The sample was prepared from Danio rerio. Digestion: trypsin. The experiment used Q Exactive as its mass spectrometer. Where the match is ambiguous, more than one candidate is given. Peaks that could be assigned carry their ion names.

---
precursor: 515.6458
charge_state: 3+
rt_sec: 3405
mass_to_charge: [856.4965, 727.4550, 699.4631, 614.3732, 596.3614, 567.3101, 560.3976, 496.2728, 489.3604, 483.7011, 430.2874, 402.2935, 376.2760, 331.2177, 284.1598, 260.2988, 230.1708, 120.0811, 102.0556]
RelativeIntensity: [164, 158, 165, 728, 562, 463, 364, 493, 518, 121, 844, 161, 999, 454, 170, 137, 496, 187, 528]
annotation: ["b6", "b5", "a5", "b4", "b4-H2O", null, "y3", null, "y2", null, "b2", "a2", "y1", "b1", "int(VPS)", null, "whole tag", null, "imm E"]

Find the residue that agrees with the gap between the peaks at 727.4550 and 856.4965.
They sit 129.0415 apart, and that matches glutamate (E) (residue mass 129.0426).

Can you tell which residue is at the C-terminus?
It is lysine (K).

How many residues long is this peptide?
The peptide has 10 residues.

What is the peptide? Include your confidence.
[+229.1629]-TVPSLEEALK[+229.1629] - near certain